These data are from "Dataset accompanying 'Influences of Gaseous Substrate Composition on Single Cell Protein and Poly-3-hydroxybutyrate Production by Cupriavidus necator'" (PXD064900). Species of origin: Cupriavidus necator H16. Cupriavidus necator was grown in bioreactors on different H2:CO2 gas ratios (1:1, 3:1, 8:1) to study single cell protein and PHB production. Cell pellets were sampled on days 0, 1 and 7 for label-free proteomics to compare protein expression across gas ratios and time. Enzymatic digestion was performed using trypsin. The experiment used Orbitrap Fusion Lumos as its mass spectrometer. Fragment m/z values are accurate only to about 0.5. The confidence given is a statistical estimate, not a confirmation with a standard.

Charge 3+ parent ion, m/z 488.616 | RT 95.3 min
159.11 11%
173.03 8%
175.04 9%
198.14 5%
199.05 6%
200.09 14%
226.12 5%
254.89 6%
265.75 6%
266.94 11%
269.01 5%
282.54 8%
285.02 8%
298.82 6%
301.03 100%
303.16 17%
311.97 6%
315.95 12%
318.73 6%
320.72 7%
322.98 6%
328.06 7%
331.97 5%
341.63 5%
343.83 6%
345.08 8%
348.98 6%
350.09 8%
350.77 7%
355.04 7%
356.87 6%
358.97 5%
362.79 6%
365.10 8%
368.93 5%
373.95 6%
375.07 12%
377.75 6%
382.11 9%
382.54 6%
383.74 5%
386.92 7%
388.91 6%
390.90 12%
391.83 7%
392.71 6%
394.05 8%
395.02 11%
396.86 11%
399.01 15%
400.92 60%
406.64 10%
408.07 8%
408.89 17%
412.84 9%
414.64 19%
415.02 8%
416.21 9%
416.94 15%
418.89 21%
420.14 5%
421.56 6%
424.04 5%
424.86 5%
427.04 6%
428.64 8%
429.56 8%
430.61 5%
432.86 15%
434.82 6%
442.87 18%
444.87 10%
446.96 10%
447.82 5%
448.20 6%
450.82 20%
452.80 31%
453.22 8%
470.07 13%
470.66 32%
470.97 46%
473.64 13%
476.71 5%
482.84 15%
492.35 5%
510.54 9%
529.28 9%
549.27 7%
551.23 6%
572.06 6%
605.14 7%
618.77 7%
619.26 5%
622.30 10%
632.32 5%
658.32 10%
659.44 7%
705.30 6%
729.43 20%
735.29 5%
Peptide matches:
- NLHDAAIAEILKR (0.99)
Modified residues: none
Explained intensity: 12%
Source protein: Aspartate--tRNA(Asp/Asn) ligase (aspS, Q0KEG8)
Protein's organism: Cupriavidus necator
Order not shown by the fragments: N1-A5
Annotated peaks: 729.43 is y6; 303.16 is y2; 482.84 is precursor-H2O+++; 200.09 is a2; 658.32 is y5; 622.30 is b6; 175.04 is y1; 416.21 is y3; 529.28 is y4; 365.10 is b3 or y6++; 551.23 is b5; 735.29 is b7